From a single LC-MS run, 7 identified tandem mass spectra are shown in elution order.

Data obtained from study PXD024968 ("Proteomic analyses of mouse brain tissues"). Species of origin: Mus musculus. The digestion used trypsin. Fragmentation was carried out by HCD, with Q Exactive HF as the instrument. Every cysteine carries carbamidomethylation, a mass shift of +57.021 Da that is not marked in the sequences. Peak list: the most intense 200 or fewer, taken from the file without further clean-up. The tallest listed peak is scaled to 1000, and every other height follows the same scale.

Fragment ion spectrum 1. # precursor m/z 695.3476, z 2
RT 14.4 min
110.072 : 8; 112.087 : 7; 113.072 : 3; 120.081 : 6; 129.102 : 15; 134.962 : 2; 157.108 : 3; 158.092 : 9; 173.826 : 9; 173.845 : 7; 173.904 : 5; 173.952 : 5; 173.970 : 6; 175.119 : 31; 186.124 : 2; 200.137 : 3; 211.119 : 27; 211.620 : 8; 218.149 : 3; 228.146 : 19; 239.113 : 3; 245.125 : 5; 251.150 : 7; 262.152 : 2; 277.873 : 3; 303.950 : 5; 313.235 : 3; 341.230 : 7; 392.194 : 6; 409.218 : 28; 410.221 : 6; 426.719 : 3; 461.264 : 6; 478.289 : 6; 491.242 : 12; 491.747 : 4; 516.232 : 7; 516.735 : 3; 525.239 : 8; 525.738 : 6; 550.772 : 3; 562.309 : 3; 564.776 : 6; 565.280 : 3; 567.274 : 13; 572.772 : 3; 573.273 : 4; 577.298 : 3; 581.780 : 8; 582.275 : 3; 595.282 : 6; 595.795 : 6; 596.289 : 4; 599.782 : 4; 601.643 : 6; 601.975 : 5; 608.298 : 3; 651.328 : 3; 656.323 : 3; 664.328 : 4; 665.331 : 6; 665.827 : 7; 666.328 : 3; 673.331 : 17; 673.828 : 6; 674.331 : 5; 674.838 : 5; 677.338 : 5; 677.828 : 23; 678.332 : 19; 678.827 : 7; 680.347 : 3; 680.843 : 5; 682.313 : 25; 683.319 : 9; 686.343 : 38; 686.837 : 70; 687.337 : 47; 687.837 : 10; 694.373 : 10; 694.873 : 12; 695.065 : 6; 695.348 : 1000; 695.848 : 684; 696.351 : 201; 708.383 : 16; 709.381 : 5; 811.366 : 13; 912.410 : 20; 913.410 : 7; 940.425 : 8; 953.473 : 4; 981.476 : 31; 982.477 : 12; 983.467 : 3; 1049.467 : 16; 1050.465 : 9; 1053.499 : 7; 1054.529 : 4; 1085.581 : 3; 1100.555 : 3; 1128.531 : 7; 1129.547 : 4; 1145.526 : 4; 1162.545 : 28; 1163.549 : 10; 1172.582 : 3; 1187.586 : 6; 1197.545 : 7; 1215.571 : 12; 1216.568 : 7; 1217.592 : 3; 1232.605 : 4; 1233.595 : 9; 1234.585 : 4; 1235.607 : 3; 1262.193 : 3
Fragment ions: 175.119 = y1 +R; 262.152 = y2 +S; 409.218 = y3 +F; 595.282 = y5 +GE; 682.313 = y6 +S; 811.366 = y7 +E; 912.410 = y8 +T; 1049.467 = y9 +H; 525.239 = y9²⁺; 1162.545 = y10 +L; 581.780 = y10²⁺; 228.146 = b2 +AR; 341.230 = b3 +L; 478.289 = b4 +H; 708.383 = b6 +TE; 426.719 = b8²⁺ +SG; 981.476 = b9 +E; 491.242 = b9²⁺; 1128.531 = b10 +F; 564.776 = b10²⁺; 1215.571 = b11 +S; 608.298 = b11²⁺; 157.108 = y1-H2O; 158.092 = y1-NH3; 245.125 = y2-NH3; 392.194 = y3-NH3; 516.232 = y9-H2O²⁺; 1145.526 = y10-NH3; 572.772 = y10-H2O²⁺; 573.273 = y10-NH3²⁺; 211.119 = b2-NH3; 461.264 = b4-NH3; 562.309 = b5-NH3; 599.782 = b11-NH3²⁺; 313.235 = a3; 1100.555 = a10; 1187.586 = a11; 686.343 = p-H2O²⁺; 686.837 = p-NH3²⁺; 695.348 = p²⁺; 239.113 = int HT; 251.150 = int LH; 110.072 = imm H; 112.087 = imm R-NH3; 120.081 = imm F; 410.221 = y3+i; 491.747 = b9²⁺+i; 516.735 = y9-H2O²⁺+i; 525.738 = y9²⁺+i; 565.280 = b10²⁺+i; 596.289 = y5+i; 683.319 = y6+i; 687.337 = p-NH3²⁺+i; 687.837 = p-NH3²⁺+2i; 695.848 = p²⁺+i; 696.351 = p²⁺+2i; 709.381 = b6+i; 913.410 = y8+i; 982.477 = b9+i; 1050.465 = y9+i; 1163.549 = y10+i; 1216.568 = b11+i
Peptide candidates: {"ARLHTESGEFSR": "99%"}
Chemical formula: C58H92N20O20
Share of listed intensity explained: 89%
Source protein: Myosin-4 (Myh4, Q5SX39)

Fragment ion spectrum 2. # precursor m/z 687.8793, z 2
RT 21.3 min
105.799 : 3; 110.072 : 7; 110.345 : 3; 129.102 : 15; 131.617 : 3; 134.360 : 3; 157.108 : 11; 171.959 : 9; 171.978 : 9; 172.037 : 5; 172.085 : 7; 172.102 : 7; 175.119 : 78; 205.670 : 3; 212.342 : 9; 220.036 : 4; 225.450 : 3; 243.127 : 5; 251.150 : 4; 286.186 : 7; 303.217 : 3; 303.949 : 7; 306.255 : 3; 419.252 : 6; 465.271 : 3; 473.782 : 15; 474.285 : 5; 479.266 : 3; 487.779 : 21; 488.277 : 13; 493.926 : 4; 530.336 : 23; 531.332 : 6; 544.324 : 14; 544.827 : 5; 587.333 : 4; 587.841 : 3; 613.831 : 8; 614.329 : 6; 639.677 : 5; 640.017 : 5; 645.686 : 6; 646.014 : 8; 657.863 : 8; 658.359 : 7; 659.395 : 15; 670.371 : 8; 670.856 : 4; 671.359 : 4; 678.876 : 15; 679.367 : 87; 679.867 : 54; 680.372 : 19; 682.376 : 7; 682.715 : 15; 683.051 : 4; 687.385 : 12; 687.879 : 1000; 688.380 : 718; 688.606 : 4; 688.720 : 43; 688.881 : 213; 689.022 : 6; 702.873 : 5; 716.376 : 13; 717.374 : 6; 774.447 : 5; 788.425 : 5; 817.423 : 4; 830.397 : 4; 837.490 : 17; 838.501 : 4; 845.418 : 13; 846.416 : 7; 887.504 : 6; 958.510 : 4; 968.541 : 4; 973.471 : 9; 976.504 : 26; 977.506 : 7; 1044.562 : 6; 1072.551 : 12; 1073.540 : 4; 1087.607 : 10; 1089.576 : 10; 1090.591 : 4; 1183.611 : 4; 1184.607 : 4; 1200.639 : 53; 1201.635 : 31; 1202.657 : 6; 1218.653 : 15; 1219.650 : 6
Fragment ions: 175.119 = y1 +R; 303.217 = y2 +K; 530.336 = y5 +GAV; 788.425 = y7 +EE; 887.504 = y8 +V; 1087.607 = y10 +SL; 1218.653 = y11 +M; 587.333 = b5; 716.376 = b6 +E; 845.418 = b7 +E; 973.471 = b9 +GA; 1072.551 = b10 +V; 1200.639 = b11 +K; 157.108 = y1-H2O; 286.186 = y2-NH3; 1183.611 = b11-NH3; 688.380 = a6; 817.423 = a7; 678.876 = p-H2O²⁺; 679.367 = p-NH3²⁺; 687.879 = p²⁺; 679.867 = p-NH3²⁺+i; 680.372 = p-NH3²⁺+2i; 717.374 = b6+i; 846.416 = b7+i; 1184.607 = b11-NH3+i; 1201.635 = b11+i; 1219.650 = y11+i
Peptide candidates: {"RMSLVEEGAVKR": "99%"}
Chemical formula: C57H103N19O18S
Share of listed intensity explained: 76%

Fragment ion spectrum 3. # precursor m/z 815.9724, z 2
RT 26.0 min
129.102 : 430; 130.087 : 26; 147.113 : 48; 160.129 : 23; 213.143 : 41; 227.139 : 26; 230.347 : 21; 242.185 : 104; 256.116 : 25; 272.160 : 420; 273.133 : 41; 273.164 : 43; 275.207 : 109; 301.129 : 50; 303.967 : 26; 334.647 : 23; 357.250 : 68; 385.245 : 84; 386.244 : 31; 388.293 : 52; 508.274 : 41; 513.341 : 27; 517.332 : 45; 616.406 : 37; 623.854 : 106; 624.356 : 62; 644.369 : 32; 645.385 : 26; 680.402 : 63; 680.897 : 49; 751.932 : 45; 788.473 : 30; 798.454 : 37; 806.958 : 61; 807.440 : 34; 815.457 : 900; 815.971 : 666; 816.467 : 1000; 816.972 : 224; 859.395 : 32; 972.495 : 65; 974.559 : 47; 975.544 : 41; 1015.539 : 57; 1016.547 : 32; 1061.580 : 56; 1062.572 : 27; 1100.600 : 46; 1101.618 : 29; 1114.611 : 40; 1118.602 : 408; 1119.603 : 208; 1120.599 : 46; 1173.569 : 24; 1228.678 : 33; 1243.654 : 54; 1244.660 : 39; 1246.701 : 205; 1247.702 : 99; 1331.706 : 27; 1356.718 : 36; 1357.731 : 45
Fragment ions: 147.113 = y1 +K; 275.207 = y2 +K; 388.293 = y3 +L; 517.332 = y4 +E; 616.406 = y5 +V; 974.559 = y9; 1061.580 = y10 +S; 1118.602 = y11 +G; 1246.701 = y12 +K; 623.854 = y12²⁺; 680.402 = y13²⁺ +I; 272.160 = b3 +TGL; 385.245 = b4 +I; 513.341 = b5 +K; 1015.539 = b11; 508.274 = b11²⁺; 1114.611 = b12 +V; 1243.654 = b13 +E; 1356.718 = b14 +L; 129.102 = y1-H2O; 130.087 = y1-NH3; 1100.600 = y11-H2O; 1228.678 = y12-H2O; 357.250 = a4; 806.958 = p-H2O²⁺; 815.971 = p²⁺; 242.185 = int IK; 273.164 = b3+i; 624.356 = y12²⁺+i; 680.897 = y13²⁺+i; 816.467 = p²⁺+i; 816.972 = p²⁺+2i; 1016.547 = b11+i; 1119.603 = y11+i; 1120.599 = y11+2i; 1244.660 = b13+i; 1247.702 = y12+i; 1357.731 = b14+i
Peptide candidates: {"TGLIKGSGTAEVELKK": "99%"}
Chemical formula: C71H127N19O24
Share of listed intensity explained: 76%
Source protein: Pyruvate kinase PKM (Pkm, P52480)

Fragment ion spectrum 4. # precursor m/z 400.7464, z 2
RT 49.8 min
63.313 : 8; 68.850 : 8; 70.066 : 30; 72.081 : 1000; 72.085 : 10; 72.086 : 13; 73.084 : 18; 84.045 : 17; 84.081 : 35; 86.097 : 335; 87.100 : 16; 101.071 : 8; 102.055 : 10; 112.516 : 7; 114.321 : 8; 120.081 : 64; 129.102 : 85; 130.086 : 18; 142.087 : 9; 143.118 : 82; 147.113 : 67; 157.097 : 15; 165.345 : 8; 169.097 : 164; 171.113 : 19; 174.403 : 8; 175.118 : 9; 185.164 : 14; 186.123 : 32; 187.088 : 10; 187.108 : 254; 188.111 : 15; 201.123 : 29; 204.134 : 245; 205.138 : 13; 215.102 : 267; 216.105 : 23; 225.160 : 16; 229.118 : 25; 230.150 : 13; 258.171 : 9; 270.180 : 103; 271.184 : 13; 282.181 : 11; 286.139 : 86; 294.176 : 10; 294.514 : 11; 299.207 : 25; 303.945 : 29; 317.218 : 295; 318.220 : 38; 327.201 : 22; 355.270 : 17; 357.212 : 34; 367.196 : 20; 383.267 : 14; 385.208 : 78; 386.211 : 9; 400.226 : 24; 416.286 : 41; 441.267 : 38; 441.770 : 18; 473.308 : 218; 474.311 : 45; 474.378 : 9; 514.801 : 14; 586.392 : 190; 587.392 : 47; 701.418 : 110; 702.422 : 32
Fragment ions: 147.113 = y1 +K; 204.134 = y2 +G; 317.218 = y3 +L; 416.286 = y4 +V; 473.308 = y5 +G; 586.392 = y6 +L; 701.418 = y7 +D; 215.102 = b2 +VD; 385.208 = b4 +LG; 129.102 = y1-H2O; 130.086 = y1-NH3; 186.123 = y2-H2O; 299.207 = y3-H2O; 367.196 = b4-H2O; 187.108 = a2; 357.212 = a4; 143.118 = int LG-CO; 157.097 = int GV; 171.113 = int LG; 201.123 = int DL-CO; 229.118 = int DL; 270.180 = int LGV; 286.139 = int DLG; 327.201 = int GVLG; 383.267 = int LGVL; 72.081 = imm V; 84.081 = imm K-NH3; 86.097 = imm L/I; 73.084 = imm V+i; 87.100 = imm L/I+i; 188.111 = a2+i; 205.138 = y2+i; 216.105 = b2+i; 271.184 = int LGV+i; 318.220 = y3+i; 386.211 = b4+i; 474.311 = y5+i; 587.392 = y6+i; 702.422 = y7+i
Peptide candidates: {"VDLGVLGK": "99%"}
Chemical formula: C36H65N9O11
Share of listed intensity explained: 87%
Source protein: Phosphoglucomutase-1 (Pgm1, Q9D0F9)

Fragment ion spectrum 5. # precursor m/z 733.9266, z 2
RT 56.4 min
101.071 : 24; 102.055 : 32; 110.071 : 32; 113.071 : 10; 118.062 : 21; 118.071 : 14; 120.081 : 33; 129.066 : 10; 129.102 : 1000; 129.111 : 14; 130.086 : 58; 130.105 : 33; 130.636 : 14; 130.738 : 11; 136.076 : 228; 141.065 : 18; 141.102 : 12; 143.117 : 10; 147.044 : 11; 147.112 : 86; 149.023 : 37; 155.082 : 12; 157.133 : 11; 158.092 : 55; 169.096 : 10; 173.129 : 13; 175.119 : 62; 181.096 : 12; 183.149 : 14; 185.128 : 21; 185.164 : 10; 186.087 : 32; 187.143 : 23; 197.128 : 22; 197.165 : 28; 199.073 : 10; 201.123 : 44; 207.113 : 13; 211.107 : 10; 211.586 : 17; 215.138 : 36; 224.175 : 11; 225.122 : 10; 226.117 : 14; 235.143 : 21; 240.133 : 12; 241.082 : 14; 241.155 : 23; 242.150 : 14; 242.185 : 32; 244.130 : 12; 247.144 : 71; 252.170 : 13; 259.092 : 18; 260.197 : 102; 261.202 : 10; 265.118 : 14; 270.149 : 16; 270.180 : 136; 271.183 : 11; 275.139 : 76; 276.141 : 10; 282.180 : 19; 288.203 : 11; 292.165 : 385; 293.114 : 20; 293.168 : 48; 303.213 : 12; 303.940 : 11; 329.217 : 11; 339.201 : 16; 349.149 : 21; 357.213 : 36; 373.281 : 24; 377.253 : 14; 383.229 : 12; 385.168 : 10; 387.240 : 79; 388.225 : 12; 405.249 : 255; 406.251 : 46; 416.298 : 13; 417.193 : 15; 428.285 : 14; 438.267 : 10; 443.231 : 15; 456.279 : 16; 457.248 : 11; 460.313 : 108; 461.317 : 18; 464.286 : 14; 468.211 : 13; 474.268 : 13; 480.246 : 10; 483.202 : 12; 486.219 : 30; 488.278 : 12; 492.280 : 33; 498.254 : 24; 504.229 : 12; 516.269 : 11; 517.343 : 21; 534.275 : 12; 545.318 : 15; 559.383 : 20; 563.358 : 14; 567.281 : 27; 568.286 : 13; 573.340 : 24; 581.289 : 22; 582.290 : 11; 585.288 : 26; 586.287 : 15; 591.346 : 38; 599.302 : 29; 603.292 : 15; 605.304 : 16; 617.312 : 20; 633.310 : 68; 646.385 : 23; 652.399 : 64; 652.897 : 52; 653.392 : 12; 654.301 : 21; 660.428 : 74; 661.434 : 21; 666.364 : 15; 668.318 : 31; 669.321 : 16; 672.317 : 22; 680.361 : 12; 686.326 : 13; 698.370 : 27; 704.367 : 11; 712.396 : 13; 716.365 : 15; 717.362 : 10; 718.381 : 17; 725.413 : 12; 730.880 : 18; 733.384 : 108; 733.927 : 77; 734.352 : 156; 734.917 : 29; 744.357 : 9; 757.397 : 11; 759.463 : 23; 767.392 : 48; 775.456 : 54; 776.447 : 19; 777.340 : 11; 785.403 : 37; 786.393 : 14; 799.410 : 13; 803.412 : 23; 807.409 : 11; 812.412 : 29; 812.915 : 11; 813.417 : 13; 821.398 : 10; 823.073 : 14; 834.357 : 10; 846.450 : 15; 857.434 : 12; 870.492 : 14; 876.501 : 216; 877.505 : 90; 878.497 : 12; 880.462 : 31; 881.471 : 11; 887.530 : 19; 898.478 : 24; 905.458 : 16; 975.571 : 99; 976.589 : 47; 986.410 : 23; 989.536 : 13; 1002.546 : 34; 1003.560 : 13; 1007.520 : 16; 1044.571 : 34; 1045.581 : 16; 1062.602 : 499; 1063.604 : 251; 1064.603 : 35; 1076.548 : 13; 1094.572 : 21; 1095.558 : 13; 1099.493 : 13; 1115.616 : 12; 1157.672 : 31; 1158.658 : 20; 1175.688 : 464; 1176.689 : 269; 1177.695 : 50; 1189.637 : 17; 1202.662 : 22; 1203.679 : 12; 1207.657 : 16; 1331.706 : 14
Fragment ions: 147.112 = y1 +K; 260.197 = y2 +L; 373.281 = y3 +I; 460.313 = y4 +S; 559.383 = y5 +V; 660.428 = y6 +T; 775.456 = y7 +D; 876.501 = y8 +T; 975.571 = y9 +V; 1062.602 = y10 +S; 1175.688 = y11 +I; 652.399 = y12²⁺ +K; 292.165 = b2 +YK; 405.249 = b3 +I; 492.280 = b4 +S; 591.346 = b5 +V; 1094.572 = b10; 1207.657 = b11 +I; 129.102 = y1-H2O; 130.086 = y1-NH3; 242.185 = y2-H2O; 1157.672 = y11-H2O; 1158.658 = y11-NH3; 275.139 = b2-NH3; 387.240 = b3-H2O; 474.268 = b4-H2O; 573.340 = b5-H2O; 989.536 = b9-H2O; 1189.637 = b11-H2O; 377.253 = a3; 464.286 = a4; 563.358 = a5; 725.413 = p-NH3²⁺; 733.927 = p²⁺; 173.129 = int IS-CO; 201.123 = int IS; 329.217 = int KIS; 428.285 = int KISV; 136.076 = imm Y; 130.105 = y1-H2O+i; 261.202 = y2+i; 276.141 = b2-NH3+i; 293.168 = b2+i; 406.251 = b3+i; 461.317 = y4+i; 652.897 = y12²⁺+i; 661.434 = y6+i; 877.505 = y8+i; 1063.604 = y10+i; 1064.603 = y10+2i; 1176.689 = y11+i; 1177.695 = y11+2i
Peptide candidates: {"YKISVTDTVSILK": "99%"}
Chemical formula: C67H115N15O21
Share of listed intensity explained: 63%
Source protein: Titin (Ttn, A2ASS6)

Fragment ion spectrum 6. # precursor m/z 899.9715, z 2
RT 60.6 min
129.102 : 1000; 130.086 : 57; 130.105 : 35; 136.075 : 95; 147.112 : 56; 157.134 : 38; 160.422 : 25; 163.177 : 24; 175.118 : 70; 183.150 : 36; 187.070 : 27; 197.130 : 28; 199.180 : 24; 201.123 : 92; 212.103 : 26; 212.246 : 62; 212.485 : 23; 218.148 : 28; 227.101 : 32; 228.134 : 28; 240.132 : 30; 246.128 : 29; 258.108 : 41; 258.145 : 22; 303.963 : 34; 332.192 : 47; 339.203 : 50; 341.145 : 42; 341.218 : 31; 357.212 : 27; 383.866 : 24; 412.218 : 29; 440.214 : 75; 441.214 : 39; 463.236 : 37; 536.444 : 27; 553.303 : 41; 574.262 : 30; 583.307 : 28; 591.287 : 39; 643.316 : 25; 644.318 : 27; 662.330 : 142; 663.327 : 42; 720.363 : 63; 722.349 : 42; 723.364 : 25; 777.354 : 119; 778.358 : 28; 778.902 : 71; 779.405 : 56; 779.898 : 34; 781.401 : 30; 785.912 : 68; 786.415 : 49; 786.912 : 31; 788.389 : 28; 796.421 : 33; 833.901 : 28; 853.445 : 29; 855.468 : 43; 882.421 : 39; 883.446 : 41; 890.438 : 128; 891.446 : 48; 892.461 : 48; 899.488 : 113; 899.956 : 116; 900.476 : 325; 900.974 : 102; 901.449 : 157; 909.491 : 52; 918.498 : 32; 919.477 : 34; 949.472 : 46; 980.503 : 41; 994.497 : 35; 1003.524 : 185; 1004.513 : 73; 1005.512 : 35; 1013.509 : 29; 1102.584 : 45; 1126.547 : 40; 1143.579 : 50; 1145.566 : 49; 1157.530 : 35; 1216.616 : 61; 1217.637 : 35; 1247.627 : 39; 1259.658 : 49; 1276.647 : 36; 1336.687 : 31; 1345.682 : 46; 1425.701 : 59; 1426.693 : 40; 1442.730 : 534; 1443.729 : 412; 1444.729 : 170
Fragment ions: 147.112 = y1 +K; 218.148 = y2 +A; 332.192 = y3 +N; 463.236 = y4 +M; 591.287 = y5 +Q; 662.330 = y6 +A; 777.354 = y7 +D; 890.438 = y8 +L; 1003.524 = y9 +L; 1102.584 = y10 +V; 1216.616 = y11 +N; 1345.682 = y12 +E; 1442.730 = y13 +P; 785.912 = y14²⁺ +K; 357.212 = b3 +DLK; 583.307 = b5 +PE; 796.421 = b7 +NV; 909.491 = b8 +L; 1336.687 = b12; 129.102 = y1-H2O; 130.086 = y1-NH3; 574.262 = y5-NH3; 1425.701 = y13-NH3; 339.203 = b3-H2O; 892.461 = b8-NH3; 201.123 = a2; 341.145 = int PEN; 440.214 = int PENV; 130.105 = y1-H2O+i; 441.214 = int PENV+i; 663.327 = y6+i; 778.358 = y7+i; 786.415 = y14²⁺+i; 786.912 = y14²⁺+2i; 891.446 = y8+i; 1426.693 = y13-NH3+i; 1443.729 = y13+i; 1444.729 = y13+2i
Peptide candidates: {"DLKPENVLLDAQMNAK": "99%"}
Chemical formula: C77H131N21O26S
Share of listed intensity explained: 58%
Source protein: 5'-AMP-activated protein kinase catalytic subunit alpha-2 (Prkaa2, Q8BRK8)

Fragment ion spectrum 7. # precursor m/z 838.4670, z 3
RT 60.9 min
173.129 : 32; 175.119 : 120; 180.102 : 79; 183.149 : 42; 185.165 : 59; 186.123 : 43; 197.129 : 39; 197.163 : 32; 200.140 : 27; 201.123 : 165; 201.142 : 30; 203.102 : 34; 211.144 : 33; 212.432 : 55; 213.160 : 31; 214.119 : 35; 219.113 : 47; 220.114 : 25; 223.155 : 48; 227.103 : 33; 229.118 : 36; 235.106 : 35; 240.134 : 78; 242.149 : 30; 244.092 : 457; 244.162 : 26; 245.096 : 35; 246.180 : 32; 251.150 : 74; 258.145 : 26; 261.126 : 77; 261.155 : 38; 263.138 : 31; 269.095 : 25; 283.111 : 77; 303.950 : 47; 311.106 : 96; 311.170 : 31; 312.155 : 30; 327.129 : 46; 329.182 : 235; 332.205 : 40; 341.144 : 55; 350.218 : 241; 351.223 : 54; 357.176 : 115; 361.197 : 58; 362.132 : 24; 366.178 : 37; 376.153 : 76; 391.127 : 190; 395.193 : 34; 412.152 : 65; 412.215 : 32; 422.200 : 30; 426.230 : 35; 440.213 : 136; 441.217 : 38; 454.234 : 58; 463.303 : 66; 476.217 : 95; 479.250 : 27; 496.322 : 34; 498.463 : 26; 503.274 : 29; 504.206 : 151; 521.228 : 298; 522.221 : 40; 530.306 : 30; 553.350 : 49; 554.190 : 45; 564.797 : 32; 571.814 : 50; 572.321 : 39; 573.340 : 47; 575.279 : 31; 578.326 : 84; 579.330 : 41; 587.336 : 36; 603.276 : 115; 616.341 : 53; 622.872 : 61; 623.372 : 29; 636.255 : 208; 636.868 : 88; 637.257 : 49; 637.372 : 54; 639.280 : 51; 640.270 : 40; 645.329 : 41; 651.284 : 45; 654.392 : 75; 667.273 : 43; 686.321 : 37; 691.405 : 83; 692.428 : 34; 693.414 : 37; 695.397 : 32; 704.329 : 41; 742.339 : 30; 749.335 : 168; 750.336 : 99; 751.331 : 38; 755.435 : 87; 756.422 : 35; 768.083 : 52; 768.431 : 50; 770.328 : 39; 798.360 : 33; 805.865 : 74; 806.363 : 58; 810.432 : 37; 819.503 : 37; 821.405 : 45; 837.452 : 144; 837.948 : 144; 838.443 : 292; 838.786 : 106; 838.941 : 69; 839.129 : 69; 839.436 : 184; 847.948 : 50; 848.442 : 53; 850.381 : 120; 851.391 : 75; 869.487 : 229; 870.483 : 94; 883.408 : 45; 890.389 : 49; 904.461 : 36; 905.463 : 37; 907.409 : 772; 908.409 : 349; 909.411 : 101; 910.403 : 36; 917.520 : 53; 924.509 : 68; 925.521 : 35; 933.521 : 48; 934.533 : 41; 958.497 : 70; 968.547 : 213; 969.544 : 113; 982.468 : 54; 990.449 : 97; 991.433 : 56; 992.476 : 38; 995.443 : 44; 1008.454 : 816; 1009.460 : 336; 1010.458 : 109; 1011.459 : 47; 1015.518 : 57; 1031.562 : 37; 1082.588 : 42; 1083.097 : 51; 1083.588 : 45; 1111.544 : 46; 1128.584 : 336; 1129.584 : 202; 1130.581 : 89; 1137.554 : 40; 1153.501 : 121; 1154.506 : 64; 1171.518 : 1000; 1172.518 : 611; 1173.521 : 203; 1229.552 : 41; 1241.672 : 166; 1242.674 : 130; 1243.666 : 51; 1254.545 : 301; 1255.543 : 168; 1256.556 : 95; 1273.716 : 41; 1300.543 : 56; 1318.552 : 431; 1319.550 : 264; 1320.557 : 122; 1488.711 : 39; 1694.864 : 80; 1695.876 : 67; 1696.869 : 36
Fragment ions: 246.180 = y2 +VK; 496.322 = y4 +HL; 553.350 = y5 +G; 654.392 = y6 +T; 755.435 = y7 +T; 869.487 = y8 +N; 968.547 = y9 +V; 1128.584 = y10 +C; 564.797 = y10²⁺; 1241.672 = y11 +L; 1694.864 = y15; 847.948 = y15²⁺; 1082.588 = y19²⁺; 213.160 = b2 +VL; 350.218 = b3 +H; 463.303 = b4 +L; 578.326 = b5 +D; 691.405 = b6 +L; 819.503 = b7 +K; 636.868 = b11²⁺; 693.414 = b12²⁺ +L; 1111.544 = y10-NH3; 332.205 = b3-H2O; 571.814 = b10-NH3²⁺; 185.165 = a2; 351.223 = b3+i; 572.321 = b10-NH3²⁺+i; 579.330 = b5+i; 637.372 = b11²⁺+i; 848.442 = y15²⁺+i; 870.483 = y8+i; 969.544 = y9+i; 1083.097 = y19²⁺+i; 1129.584 = y10+i; 1130.581 = y10+2i; 1242.674 = y11+i; 1695.876 = y15+i; 1696.869 = y15+2i
Peptide candidates: {"VLHLDLKPENILCVNTTGHLVK": "99%"}
Chemical formula: C112H189N31O32S
Share of listed intensity explained: 19%
Source protein: Myosin light chain kinase 2, skeletal/cardiac muscle (Mylk2, Q8VCR8)